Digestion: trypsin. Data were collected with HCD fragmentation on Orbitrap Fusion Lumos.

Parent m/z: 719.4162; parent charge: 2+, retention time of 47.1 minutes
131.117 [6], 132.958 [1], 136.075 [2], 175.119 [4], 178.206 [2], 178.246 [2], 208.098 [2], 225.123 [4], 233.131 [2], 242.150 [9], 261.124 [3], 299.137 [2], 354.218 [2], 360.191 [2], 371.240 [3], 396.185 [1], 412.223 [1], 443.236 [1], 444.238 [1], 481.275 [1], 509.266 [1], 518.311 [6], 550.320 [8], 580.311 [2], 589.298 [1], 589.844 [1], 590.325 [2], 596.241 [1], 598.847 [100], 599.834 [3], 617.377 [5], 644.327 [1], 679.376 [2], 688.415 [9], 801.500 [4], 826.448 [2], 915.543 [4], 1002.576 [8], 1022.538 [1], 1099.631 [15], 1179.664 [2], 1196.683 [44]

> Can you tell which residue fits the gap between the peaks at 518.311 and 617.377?
For a gap of 99.066, the match is valine (V), with residue mass 99.068.

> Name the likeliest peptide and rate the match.
LQPPSNLAVFPVR (0.99)

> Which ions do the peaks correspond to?
598.847 -> y11^2, 1196.683 -> y11, 1099.631 -> y10, 242.150 -> b2, 688.415 -> y6, 1002.576 -> y9, 550.320 -> y10^2, 518.311 -> y4, 617.377 -> y5, 175.119 -> y1, 225.123 -> b2-NH3, 801.500 -> y7, 915.543 -> y8, 371.240 -> y3, 299.137 -> internal PSN, 580.311 -> internal PPSNLA, 590.325 -> y11-NH3^2, 1179.664 -> y11-NH3, 354.218 -> y3-NH3, 589.844 -> y11-H2O^2, 412.223 -> internal PSNL